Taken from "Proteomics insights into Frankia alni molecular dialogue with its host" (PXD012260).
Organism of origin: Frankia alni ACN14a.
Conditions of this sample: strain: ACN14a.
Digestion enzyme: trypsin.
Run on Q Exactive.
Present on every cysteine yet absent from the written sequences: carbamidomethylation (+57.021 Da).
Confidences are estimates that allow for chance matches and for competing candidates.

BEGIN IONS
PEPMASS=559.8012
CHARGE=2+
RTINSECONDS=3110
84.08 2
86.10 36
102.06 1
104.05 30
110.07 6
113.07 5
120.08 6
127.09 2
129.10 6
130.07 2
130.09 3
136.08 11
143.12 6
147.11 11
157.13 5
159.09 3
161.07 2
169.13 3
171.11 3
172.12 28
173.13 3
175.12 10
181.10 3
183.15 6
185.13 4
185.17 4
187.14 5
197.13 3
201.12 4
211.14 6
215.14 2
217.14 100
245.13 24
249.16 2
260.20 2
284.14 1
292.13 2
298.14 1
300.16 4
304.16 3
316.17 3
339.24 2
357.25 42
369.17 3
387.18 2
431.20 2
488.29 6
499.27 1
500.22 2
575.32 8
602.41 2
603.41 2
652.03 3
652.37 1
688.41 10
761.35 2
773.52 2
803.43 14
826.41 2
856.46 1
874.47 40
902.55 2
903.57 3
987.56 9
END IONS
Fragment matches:
immonium K-NH3	84.08
immonium L/I	86.10
immonium M	104.05
y1-H2O	129.10
y1-NH3	130.09
y1	147.11
internal LA-CO	157.13
internal PI-CO	183.15
internal LA	185.13
internal LS	201.12
internal PI	211.14
a2	217.14
b2	245.13
y2	260.20
internal LAD	300.16
b3	316.17
y3-H2O	339.24
y3	357.25
internal ADLS	387.18
b4	431.20
y4	488.29
y5	575.32
y6	688.41
y7	803.43
y8-H2O	856.46
y8	874.47
y9	987.56
Peptide call: MLADLSMPIK
How sure: 99%
Mods: none; Monoisotopic mass: 1117.5875 Da; Precursor error: +0.3 ppm; Cleavages seen: 9 of 9; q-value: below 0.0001; Species: Frankia alni; Precursor neutral mass: 1117.588 Da; Order not shown by the fragments: none